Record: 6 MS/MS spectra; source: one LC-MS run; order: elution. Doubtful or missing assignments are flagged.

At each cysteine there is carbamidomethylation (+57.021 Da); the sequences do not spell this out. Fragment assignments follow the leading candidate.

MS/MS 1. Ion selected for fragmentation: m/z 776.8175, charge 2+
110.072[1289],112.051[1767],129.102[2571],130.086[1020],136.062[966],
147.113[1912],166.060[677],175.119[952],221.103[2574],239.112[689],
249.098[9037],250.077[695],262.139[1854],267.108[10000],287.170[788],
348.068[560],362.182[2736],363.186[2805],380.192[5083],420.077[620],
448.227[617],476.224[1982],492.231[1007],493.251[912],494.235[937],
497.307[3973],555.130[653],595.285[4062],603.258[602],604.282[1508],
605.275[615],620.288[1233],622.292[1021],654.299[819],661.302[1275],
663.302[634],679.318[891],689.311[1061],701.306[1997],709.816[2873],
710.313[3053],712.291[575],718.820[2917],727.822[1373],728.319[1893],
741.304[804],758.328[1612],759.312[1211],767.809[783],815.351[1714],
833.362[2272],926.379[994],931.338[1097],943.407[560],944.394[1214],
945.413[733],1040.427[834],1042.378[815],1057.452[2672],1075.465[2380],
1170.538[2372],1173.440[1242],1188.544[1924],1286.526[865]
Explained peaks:
147.113 → y1
262.139 → y2
363.186 → y3
492.231 → y4
620.288 → y5
931.338 → y8
1173.440 → y10
1286.526 → y11
712.291 → y12 2+
267.108 → b2
380.192 → b3
494.235 → b4
622.292 → b5
679.318 → b6
129.102 → y1-H2O
130.086 → y1-NH3
603.258 → y5-NH3
689.311 → y6-H3PO4
833.362 → y8-H3PO4
1042.378 → y9-NH3
1075.465 → y10-H3PO4
1188.544 → y11-H3PO4
663.302 → y12-H3PO4 2+
249.098 → b2-H2O
362.182 → b3-H2O
476.224 → b4-H2O
604.282 → b5-H2O
661.302 → b6-H2O
239.112 → a2
727.822 → precursor-H3PO4 2+
767.809 → precursor-H2O 2+
493.251 → int HLNQ
110.072 → immonium H
728.319 → precursor-H3PO4 2+ iso1
Candidate: EHLNQGSS(+79.97)QETDK - likely; else EHLNQGS(+79.97)SQETDK - unlikely

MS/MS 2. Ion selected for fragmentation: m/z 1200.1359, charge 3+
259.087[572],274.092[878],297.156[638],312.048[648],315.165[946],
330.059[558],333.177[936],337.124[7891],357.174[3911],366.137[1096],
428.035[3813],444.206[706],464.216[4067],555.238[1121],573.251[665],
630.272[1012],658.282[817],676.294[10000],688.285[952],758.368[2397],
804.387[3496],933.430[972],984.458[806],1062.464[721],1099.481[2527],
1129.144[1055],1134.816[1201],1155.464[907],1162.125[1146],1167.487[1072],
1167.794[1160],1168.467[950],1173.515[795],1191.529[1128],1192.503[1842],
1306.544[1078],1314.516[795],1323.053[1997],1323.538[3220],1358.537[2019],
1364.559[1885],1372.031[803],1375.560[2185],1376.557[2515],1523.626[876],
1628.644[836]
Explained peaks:
333.177 → y3
464.216 → y4
676.294 → y6
804.387 → y7
933.430 → y8
1062.464 → y9
1191.529 → y10
1306.544 → y11
357.174 → b3
444.206 → b4
573.251 → b5
630.272 → b6
758.368 → b7
984.458 → b9
1099.481 → b10
315.165 → y3-H2O
658.282 → y6-H2O
1173.515 → y10-H2O
1375.560 → y12-H3PO4
688.285 → y12-H3PO4 2+
1372.031 → y24-H3PO4 2+
555.238 → b5-H2O
1376.557 → y12-H3PO4 iso1
Candidate: NLESEGKPEDEGS(+79.97)TEDEAKS(+79.97)DEEEKPDMEGK - likely; else NLESEGKPEDEGST(+79.97)EDEAKS(+79.97)DEEEKPDMEGK - unlikely
From protein: Transcription elongation factor A like 5 (TCEAL5, F6XD25)

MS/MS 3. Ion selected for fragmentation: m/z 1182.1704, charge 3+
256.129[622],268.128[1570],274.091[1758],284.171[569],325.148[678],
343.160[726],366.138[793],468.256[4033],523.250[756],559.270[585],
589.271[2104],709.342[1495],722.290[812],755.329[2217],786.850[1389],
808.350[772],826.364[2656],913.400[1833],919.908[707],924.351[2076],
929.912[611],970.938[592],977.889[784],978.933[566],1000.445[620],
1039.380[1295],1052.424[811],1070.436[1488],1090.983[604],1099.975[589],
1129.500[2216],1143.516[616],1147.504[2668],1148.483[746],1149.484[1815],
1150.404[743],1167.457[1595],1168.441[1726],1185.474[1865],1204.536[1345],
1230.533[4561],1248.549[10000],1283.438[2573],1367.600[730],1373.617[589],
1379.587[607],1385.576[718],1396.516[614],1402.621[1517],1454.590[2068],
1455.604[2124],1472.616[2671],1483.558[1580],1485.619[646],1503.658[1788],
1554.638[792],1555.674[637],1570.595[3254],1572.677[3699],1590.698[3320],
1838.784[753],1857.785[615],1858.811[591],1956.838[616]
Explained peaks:
284.171 → y2
468.256 → y4
722.290 → y6
924.351 → y8
1039.380 → y9
1283.438 → y11
1396.516 → y12
1483.558 → y13
1570.595 → y14
977.889 → y18 2+
755.329 → b8
826.364 → b9
913.400 → b10
1000.445 → b11
1147.504 → b12
1248.549 → b13
1402.621 → b15
1503.658 → b16
1590.698 → b17
1455.604 → b30 2+
1070.436 → y10-H3PO4
1150.404 → y10-H2O
1185.474 → y11-H3PO4
1385.576 → y13-H3PO4
1472.616 → y14-H3PO4
1099.975 → y22-H3PO4 2+
1555.674 → y30-NH3 2+
808.350 → b9-H2O
1129.500 → b12-H2O
1230.533 → b13-H2O
1572.677 → b17-H2O
786.850 → b17-H2O 2+
978.933 → b21-H2O 2+
256.129 → int TPG
343.160 → int PGTS
559.270 → int PTSVSS
Candidate: GEGSSSLHASSFTPGTSPTSVSSLDEDSDSS(+79.97)PSHK - probable; else GEGSSSLHASSFTPGTSPTSVSSLDEDSDS(+79.97)SPSHK - unlikely
Calculated mass: 3543.4799 Da
Bond coverage: 19 of 34

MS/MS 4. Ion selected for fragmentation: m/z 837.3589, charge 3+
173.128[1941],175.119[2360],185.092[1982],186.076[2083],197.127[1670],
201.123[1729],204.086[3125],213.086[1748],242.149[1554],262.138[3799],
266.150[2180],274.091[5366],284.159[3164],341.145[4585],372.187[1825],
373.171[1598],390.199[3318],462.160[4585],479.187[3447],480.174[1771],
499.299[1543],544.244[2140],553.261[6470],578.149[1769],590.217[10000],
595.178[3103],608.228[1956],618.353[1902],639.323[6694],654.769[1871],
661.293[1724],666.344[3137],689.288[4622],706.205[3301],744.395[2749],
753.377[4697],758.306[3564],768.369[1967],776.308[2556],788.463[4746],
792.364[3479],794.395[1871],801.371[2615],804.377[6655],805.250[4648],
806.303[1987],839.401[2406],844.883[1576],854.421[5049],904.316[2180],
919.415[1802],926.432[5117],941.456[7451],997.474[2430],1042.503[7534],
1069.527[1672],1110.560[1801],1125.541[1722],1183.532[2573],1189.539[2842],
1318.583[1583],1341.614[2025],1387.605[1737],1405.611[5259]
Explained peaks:
262.138 → y2
390.199 → y3
553.261 → y4
666.344 → y5
753.377 → y6
854.421 → y7
941.456 → y8
1042.503 → y9
1189.539 → y10
1318.583 → y11
1405.611 → y12
801.371 → y14 2+
844.883 → y15 2+
595.178 → b5
372.187 → y3-H2O
373.171 → y3-NH3
1125.541 → y10-CH4SO
1341.614 → y12-CH4SO
1387.605 → y12-H2O
792.364 → y14-H2O 2+
578.149 → b5-NH3
706.205 → b6-NH3
266.150 → int VSP-H2O
284.159 → int VSP
341.145 → int PDQ
Candidate: QSS(+79.97)PDQVSPVSEM(+15.99)TSTSLYQDK - likely; else QS(+79.97)SPDQVSPVSEM(+15.99)TSTSLYQDK - unlikely

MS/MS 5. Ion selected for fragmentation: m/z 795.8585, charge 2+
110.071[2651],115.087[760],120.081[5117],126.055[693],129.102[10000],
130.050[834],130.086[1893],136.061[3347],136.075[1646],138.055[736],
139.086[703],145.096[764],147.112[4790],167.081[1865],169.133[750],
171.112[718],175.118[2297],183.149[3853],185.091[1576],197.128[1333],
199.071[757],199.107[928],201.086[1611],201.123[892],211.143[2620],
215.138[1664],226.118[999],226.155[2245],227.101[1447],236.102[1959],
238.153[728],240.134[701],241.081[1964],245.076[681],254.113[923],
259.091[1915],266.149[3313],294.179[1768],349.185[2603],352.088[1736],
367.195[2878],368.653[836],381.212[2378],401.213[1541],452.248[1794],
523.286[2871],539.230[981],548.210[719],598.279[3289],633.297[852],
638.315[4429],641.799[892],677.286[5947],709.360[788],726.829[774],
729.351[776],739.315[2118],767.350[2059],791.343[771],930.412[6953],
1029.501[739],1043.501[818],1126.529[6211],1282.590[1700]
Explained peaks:
147.112 → y1
294.179 → y2
381.212 → y3
452.248 → y4
523.286 → y5
638.315 → y6
767.350 → y7
930.412 → y8
1029.501 → y9
1126.529 → y10
739.315 → y13 2+
211.143 → b2
129.102 → y1-H2O
130.086 → y1-NH3
598.279 → y11-H3PO4 2+
1282.590 → y12-H3PO4
641.799 → y12-H3PO4 2+
367.195 → b4-H3PO4
183.149 → a2
167.081 → int PS-H2O
169.133 → int PV-CO
185.091 → int PS
197.128 → int PV
245.076 → int ED
352.088 → int PSS(+79.97)
548.210 → int PSS(+79.97)PV
120.081 → immonium F
136.075 → immonium Y
Candidate: LPSS(+79.97)PVYEDAASFK - probable
Calculated mass: 1589.7015 Da
Bond coverage: 12 of 13
From protein: Src substrate cortactin (CTTN, A0A1D5RDP4)

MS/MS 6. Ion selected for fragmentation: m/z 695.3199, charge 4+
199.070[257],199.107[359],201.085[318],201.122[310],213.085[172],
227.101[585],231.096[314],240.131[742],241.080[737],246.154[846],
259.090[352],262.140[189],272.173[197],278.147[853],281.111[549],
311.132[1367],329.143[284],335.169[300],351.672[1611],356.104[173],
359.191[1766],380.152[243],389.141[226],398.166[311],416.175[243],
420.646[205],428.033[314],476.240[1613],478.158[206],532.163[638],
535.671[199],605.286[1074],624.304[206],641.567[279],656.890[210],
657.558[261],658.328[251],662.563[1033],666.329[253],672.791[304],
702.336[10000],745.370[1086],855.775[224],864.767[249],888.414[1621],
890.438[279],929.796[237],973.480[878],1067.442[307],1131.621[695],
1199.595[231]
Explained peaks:
246.154 → y2
476.240 → y4
605.286 → y5
702.336 → y6
351.672 → y6 2+
888.414 → y7
1199.595 → y10
201.085 → b2
329.143 → b3
416.175 → b4
311.132 → b3-H2O
398.166 → b4-H2O
199.107 → int PT
213.085 → int ET-H2O
227.101 → int PE
231.096 → int ET
Candidate: EAQSPS(+79.97)PPHPVSMGPPTLWPETEAR - likely; else EAQSPSPPHPVS(+79.97)MGPPTLWPETEAR - unlikely
From protein: Microtubule-associated protein 1A (MAP1A, H9Z8Z8)

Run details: Species listed for the study: Macaca mulatta and Rattus norvegicus. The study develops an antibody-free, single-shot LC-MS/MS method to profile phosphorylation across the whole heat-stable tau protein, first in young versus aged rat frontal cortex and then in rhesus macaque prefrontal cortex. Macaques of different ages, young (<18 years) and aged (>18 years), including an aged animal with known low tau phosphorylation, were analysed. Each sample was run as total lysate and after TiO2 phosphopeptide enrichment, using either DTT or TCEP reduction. Sample conditions: material: dorsolateral prefrontal cortex; time: 7 years of age; age group: young; extract: heat-stable fraction, TiO2 phosphopeptide enrichment. Enzymatic digestion was performed using trypsin. Mass spectrometer: Q Exactive.